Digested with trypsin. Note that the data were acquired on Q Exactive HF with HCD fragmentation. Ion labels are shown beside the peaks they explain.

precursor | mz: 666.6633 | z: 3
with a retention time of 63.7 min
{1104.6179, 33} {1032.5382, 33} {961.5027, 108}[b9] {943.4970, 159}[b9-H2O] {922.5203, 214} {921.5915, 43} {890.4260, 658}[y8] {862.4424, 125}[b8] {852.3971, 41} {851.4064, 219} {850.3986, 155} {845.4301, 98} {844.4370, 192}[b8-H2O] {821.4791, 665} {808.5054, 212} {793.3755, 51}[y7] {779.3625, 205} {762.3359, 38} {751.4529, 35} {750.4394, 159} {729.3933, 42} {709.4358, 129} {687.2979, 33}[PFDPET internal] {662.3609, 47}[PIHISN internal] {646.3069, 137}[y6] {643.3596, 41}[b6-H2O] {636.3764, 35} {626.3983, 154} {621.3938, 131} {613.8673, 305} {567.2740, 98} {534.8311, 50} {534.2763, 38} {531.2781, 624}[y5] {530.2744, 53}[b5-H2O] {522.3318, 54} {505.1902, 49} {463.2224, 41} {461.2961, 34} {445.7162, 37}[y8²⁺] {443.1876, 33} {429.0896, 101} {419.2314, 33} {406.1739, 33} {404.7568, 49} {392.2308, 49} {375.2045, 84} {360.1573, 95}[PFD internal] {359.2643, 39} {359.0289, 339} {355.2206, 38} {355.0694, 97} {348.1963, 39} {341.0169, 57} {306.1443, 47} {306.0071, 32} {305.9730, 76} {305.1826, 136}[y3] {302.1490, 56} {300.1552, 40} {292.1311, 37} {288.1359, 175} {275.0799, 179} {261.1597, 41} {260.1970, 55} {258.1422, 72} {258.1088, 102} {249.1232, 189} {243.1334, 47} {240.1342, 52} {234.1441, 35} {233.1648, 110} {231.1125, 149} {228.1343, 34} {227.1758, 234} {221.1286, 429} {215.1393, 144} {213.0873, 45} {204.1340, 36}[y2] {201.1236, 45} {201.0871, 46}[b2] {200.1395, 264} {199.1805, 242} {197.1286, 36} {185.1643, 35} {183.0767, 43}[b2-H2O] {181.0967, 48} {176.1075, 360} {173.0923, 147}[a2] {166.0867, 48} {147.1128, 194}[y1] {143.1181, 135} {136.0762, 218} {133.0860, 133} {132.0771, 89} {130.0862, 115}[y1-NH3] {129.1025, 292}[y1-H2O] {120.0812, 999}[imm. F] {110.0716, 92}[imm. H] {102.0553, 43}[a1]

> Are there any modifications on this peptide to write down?
Yes. Mods: oxidation on M10.

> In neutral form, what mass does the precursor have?
1996.968 Da, obtained as 3 × (m/z − 1.00728).

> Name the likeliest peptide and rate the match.
EAPIHISNVM(+15.99)PFDPETGK
Reliability: 90%

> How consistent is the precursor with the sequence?
The calculated value is m/z 666.6594, and the resulting error is +5.8 ppm.